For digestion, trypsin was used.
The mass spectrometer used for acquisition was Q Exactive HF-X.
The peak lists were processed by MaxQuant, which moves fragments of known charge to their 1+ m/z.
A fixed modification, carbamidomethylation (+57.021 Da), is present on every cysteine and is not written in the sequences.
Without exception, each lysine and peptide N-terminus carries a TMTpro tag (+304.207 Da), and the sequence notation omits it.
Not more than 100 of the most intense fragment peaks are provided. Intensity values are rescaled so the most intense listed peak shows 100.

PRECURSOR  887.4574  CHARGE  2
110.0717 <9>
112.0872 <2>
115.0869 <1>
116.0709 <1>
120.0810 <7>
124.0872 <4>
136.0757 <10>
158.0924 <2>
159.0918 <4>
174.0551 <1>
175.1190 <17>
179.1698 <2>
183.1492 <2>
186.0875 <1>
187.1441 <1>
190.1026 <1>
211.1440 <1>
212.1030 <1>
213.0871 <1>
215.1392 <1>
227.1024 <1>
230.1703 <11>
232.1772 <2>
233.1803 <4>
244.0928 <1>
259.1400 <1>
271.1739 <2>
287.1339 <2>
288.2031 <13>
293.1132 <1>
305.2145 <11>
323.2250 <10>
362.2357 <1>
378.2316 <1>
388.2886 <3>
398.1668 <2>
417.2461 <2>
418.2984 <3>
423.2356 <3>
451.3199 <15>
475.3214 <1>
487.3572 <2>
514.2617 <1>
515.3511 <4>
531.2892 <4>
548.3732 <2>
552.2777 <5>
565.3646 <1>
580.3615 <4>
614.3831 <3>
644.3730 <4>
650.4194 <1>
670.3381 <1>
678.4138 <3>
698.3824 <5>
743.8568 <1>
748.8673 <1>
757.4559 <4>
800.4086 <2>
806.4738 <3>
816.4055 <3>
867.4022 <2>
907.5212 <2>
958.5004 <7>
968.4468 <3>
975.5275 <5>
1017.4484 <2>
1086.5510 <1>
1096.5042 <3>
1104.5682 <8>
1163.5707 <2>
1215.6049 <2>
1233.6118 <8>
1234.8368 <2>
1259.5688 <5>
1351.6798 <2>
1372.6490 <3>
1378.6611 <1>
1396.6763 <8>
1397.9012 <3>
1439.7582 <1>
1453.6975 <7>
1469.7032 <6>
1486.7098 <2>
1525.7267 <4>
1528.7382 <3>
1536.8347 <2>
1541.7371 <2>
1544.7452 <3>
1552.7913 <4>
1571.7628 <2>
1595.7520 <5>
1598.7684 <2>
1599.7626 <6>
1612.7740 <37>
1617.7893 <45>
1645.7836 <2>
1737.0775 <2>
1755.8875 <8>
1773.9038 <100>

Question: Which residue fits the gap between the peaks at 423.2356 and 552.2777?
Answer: The gap equals 129.0421 and corresponds to glutamate (E), which has a residue mass of 129.0426.

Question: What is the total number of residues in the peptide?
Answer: 11 residues long.

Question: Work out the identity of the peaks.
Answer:
y1 +R: 175.1190
y3 +FT: 423.2356
y4 +E: 552.2777
y6 +WE: 867.4022
y7 +T: 968.4468
y8 +Q: 1096.5042
y9 +Y: 1259.5688
y10 +L: 1372.6490
b2 +PL: 515.3511
b3 +Y: 678.4138
b4 +Q: 806.4738
b5 +T: 907.5212
b8 +WEE: 1351.6798
y1-NH3: 158.0924
y2-NH3: 259.1400
a2: 487.3572
a3: 650.4194
prec: 1773.9038
Imm-R-NH3: 112.0872
Imm-F: 120.0810
Imm-Y: 136.0757
Imm-W: 159.0918
tag ion: 305.2145

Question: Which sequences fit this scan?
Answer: PLYQTWEEFTR (very strong, 99%)